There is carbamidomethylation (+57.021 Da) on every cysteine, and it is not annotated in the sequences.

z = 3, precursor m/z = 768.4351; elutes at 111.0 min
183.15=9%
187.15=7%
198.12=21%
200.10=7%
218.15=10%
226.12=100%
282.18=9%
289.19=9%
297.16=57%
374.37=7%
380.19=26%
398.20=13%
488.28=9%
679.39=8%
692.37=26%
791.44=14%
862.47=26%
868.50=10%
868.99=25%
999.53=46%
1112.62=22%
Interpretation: VAPQATPLATQLLHAVGFAQAAK
How sure: 90%
Precursor mass error: +1.6 ppm
Intensity explained: 56%
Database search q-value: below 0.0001
Peak assignments:
218.15 y2
282.18 PLA internal
289.19 y3
297.16 APQ internal
398.20 PQAT internal
488.28 y5
679.39 y20³⁺
692.37 y7
791.44 y8
862.47 y9
868.50 y17²⁺
999.53 y10
1112.62 y11

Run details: Derived from Microbacterium sp. Recorded for this sample: strain: Viu2A. Protease for the digest: trypsin. The mass spectrometer was Q Exactive HF.